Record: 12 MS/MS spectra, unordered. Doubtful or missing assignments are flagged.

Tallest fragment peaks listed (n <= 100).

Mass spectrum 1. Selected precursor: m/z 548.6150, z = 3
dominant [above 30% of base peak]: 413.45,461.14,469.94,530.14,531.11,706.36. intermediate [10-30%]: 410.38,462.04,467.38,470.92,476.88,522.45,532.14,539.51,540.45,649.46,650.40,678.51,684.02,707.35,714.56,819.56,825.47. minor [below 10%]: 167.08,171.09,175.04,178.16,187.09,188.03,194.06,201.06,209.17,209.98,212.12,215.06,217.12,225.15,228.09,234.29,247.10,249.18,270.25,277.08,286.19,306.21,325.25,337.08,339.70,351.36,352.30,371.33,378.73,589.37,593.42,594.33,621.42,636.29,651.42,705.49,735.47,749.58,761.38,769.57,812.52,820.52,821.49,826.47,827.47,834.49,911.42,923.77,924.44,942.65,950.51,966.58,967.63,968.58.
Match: RVPNPNFLGN[+0.9840]C[+57.0215]NIK - 70% or RVPNPNFLGNC[+57.0215]N[+0.9840]IK - 30%
Localization is not certain.
Species: Saccharomyces cerevisiae
Peak identities, taking the likeliest candidate: 706.36 (y6), 469.94 (b8^2), 413.45 (b7^2), 461.14 (b8-18^2), 707.35 (y6+i), 819.56 (y7), 678.51 (b6), 825.47 (b7), 684.02 (b12-18^2), 467.38 (b4), 410.38 (y7^2), 650.40 (a6), 649.46 (y5), 749.58 (b13^2), 820.52 (y7+i), 589.37 (y10^2), 826.47 (b7+i), 966.58 (y8)

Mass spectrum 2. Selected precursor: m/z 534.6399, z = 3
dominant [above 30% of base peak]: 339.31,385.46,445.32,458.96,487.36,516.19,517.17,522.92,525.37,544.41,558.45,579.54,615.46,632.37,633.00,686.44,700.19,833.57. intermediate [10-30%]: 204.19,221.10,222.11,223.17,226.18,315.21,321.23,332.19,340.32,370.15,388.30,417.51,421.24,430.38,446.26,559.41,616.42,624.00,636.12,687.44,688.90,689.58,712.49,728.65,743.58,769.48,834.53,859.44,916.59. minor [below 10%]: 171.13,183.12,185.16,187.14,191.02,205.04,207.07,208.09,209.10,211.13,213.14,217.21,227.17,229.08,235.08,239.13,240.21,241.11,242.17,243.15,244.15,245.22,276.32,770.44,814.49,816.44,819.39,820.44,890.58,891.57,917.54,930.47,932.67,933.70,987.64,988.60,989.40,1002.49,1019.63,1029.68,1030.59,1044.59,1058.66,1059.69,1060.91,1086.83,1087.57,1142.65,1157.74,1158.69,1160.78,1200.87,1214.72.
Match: no confident match

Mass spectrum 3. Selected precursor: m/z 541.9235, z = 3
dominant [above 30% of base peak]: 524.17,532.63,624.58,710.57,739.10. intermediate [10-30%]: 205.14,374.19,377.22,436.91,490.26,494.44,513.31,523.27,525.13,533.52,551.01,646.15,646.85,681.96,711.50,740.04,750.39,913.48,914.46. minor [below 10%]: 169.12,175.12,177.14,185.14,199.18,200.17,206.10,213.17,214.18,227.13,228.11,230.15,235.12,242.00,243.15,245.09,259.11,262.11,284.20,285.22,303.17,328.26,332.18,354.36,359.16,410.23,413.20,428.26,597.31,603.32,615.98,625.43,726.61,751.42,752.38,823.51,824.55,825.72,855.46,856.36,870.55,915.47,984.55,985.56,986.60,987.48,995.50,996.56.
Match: FGGDFLDFQVHE[+57.0215]R - 40% or FGGDFLDFQVH[+57.0215]ER - 30% or another sequence or form - 30%
Localization is not certain.
Peak identities, taking the likeliest candidate: 739.10 (y12^2), 710.57 (y11^2), 524.17 (b5), 624.58 (y9^2), 525.13 (b5+i), 436.91 (y6^2), 494.44 (y7^2), 551.01 (y8^2), 681.96 (y10^2), 377.22 (b4), 205.14 (b2), 597.31 (y4), 855.46 (y6-17), 177.14 (a2), 262.11 (b3), 856.36 (y6-17+i), 359.16 (b4-18), 175.12 (y1), 987.48 (y7)

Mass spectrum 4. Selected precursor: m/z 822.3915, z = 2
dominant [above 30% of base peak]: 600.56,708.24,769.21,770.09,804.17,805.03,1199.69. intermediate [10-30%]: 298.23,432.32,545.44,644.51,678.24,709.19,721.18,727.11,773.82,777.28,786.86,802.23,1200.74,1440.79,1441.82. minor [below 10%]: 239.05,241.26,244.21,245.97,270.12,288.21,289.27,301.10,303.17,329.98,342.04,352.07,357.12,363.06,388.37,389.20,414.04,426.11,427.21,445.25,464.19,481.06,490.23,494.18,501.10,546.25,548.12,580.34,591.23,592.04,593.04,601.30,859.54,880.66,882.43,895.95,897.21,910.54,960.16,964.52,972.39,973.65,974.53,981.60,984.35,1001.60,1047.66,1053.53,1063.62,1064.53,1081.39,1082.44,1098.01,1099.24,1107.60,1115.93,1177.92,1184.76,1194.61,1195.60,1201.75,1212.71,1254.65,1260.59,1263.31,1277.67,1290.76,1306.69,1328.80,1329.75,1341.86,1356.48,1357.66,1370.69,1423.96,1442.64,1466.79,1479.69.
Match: E[+57.0215]EEPENNTVIEGVK - 35% or EE[+57.0215]EPENNTVIEGVK - 35% or another sequence or form - 30%
Localization is not certain.
Peak identities, taking the likeliest candidate: 1199.69 (y11), 600.56 (y11^2), 1200.74 (y11+i), 545.44 (y5), 1441.82 (y13-17+i), 1440.79 (y13-17), 298.23 (b2-18), 644.51 (y6), 432.32 (y4), 859.54 (y8), 882.43 (b7-17), 303.17 (y3), 427.21 (b3-18), 1328.80 (y12), 973.65 (y9), 1329.75 (y12+i), 546.25 (y5+i), 1212.71 (b10), 445.25 (b3), 1194.61 (b10-18), 974.53 (y9+i), 1082.44 (b9-17), 288.21 (a2), 1370.69 (a12), 1479.69 (b13-18)

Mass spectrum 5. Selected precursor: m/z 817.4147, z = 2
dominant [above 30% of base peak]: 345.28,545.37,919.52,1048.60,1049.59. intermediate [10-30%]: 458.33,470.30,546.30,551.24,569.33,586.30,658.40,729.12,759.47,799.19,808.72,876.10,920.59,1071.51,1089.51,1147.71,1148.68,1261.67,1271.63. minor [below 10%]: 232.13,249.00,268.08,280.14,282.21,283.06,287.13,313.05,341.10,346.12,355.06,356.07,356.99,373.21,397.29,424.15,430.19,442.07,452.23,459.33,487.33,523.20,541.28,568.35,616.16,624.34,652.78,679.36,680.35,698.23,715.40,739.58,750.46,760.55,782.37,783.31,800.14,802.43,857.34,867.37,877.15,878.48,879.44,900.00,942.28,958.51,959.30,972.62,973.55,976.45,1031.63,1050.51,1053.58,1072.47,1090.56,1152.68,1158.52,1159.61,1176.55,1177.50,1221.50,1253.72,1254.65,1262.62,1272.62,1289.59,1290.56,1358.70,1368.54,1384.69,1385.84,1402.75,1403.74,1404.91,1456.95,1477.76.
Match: unknown

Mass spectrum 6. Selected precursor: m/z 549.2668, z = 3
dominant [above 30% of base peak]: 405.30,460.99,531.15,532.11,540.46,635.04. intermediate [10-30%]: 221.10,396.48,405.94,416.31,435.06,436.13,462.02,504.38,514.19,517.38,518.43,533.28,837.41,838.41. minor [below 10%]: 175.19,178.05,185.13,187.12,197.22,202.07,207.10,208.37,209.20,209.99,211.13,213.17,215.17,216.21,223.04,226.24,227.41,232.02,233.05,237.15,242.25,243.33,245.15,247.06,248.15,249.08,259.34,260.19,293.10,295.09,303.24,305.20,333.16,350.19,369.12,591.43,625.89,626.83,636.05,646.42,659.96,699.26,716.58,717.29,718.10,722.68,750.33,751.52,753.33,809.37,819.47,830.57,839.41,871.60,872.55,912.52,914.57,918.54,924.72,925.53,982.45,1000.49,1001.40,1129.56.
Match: no confident match

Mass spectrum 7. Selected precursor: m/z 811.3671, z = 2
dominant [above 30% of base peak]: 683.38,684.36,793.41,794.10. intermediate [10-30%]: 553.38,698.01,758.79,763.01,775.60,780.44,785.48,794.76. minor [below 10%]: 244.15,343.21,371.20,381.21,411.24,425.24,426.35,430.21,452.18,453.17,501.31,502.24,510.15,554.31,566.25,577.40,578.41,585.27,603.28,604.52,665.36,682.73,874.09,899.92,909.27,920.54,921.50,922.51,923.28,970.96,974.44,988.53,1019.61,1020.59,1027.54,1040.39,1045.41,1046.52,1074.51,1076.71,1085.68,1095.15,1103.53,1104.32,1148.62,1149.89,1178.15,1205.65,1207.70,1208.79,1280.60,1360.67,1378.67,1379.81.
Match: E[+57.0215]ASEEVDDLSM[+15.9949]VPK - 20% or [+57.0215]-EASEEVDDLSM[+15.9949]VPK - 15% or another sequence or form - 65%
Localization is not certain.
Peak identities, taking the likeliest candidate: 920.54 (y8), 577.40 (y5), 585.27 (b5-18), 921.50 (y8+i), 1027.54 (b9-18), 1019.61 (y9), 1045.41 (b9), 1020.59 (y9+i), 1378.67 (b12), 603.28 (b5), 343.21 (y3), 244.15 (y2), 578.41 (y5+i), 1046.52 (b9+i)

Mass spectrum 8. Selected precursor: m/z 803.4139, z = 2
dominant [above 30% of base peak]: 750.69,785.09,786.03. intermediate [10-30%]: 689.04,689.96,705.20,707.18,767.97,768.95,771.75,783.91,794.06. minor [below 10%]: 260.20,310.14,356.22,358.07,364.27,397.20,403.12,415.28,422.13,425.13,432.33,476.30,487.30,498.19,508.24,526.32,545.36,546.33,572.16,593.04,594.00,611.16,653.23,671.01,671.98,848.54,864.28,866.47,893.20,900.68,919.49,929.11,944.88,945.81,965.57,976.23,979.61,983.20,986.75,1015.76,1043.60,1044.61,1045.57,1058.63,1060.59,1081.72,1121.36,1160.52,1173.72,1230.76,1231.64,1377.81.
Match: QVFSQDQQVLQER isolated at M+1 - 45% or another sequence or form - 55%
Peak identities: 794.06 (precursor-18^2), 705.20 (b6), 432.33 (y3), 545.36 (y4), 1043.60 (b9-17), 508.24 (y8^2), 1230.76 (y10), 900.68 (y7), 1044.61 (b9-17+i), 1231.64 (y10+i)

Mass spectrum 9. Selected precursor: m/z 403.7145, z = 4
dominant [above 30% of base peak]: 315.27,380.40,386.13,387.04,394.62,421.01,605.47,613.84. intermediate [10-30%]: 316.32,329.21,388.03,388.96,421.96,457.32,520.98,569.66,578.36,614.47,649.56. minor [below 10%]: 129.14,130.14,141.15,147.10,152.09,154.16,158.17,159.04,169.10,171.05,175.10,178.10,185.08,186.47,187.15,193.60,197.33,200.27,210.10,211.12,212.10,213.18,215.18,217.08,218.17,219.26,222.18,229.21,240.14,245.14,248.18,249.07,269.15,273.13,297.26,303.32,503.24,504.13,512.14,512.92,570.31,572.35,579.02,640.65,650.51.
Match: not identified

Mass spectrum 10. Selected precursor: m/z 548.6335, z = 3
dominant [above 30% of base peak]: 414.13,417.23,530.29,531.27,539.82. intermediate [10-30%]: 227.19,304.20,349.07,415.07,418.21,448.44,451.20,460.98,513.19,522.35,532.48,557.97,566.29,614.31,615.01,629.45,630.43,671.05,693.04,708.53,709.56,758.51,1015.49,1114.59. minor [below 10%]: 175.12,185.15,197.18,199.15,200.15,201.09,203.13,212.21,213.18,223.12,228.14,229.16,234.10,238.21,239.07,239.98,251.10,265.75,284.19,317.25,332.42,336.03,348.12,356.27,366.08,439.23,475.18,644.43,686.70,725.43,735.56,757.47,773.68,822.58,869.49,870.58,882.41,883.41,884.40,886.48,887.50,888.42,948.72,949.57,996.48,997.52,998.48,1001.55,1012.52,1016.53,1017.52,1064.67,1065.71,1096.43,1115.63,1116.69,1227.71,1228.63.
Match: LIT[+27.9949]TNSVEEVILER - 65% or [+27.9949]-LITTNSVEEVILER - 15% or LITT[+27.9949]NSVEEVILER - 5%
Localization is not certain.
Species: Saccharomyces cerevisiae
Peak identities, taking the likeliest candidate: 530.29 (y4), 417.23 (y3), 304.20 (y2), 614.31 (b11^2), 671.05 (b12^2), 1015.49 (b9), 557.97 (b10^2), 418.21 (y3+i), 1114.59 (b10), 227.19 (b2), 629.45 (y5), 758.51 (y6), 439.23 (b4-18), 757.47 (b7), 1016.53 (b9+i), 199.15 (a2), 735.56 (b13^2), 265.75 (y4^2), 1115.63 (b10+i), 175.12 (y1), 356.27 (b3), 887.50 (y7), 1227.71 (b11), 886.48 (b8), 888.42 (y7+i), 997.52 (b9-18), 1228.63 (b11+i)

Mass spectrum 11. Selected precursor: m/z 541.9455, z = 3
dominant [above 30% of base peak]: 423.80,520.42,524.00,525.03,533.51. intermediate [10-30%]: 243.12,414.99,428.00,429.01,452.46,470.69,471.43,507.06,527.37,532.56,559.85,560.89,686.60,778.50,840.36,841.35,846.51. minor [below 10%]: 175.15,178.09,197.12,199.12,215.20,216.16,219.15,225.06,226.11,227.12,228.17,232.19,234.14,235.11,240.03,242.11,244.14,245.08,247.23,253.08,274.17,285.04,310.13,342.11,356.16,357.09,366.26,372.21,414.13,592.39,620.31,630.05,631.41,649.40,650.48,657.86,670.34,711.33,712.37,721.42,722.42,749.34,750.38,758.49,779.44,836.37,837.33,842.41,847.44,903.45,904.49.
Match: DHLIIE[+57.0215]PEEEKSK - 35% or another sequence or form - 65%
Peak identities: 423.80 (y7^2), 778.50 (b6), 846.51 (y7), 686.60 (y11^2), 779.44 (b6+i), 620.31 (y5), 253.08 (b2), 847.44 (y7+i), 630.05 (y10^2), 749.34 (y6), 592.39 (b5)

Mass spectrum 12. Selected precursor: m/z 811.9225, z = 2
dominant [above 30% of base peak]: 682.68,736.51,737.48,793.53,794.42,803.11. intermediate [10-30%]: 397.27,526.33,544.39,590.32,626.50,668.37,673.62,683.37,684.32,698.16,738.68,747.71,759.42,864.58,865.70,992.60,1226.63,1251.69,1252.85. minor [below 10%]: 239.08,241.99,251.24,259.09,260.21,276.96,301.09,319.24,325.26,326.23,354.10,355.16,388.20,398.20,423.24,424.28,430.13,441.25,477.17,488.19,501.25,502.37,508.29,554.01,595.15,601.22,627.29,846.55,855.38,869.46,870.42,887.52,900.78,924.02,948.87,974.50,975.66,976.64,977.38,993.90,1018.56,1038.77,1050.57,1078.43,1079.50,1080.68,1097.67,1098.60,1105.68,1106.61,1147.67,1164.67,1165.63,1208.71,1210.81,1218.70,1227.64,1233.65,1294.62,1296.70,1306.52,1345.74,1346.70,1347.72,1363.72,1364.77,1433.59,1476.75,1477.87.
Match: EEISD[+57.0215]QKPIEHIK - 75% or another sequence or form - 25%
Peak identities: 803.11 (precursor-18^2), 736.51 (y6), 737.48 (y6+i), 626.50 (y10^2), 759.42 (b6), 683.37 (y11^2), 864.58 (y7), 747.71 (y12^2), 526.33 (y4), 992.60 (y8), 1251.69 (y10), 1226.63 (b10), 1252.85 (y10+i), 865.70 (y7+i), 397.27 (y3), 1164.67 (y9), 259.09 (b2), 1097.67 (b9), 260.21 (y2), 1364.77 (y11), 508.29 (y4-18), 1227.64 (b10+i), 441.25 (b4-18), 1363.72 (b11), 846.55 (y7-18), 887.52 (b7), 1079.50 (b9-18), 975.66 (y8-17), 1165.63 (y9+i), 1208.71 (b10-18), 1233.65 (y10-18), 1345.74 (b11-18), 1098.60 (b9+i), 1347.72 (y11-17), 1147.67 (y9-17), 870.42 (b7-17), 869.46 (b7-18)

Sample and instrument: The sample analysed here came from Saccharomyces cerevisiae. Cleavage enzyme: trypsin. Instrument | Orbitrap Fusion. Fragment masses are of low resolution, good to about 0.5 m/z.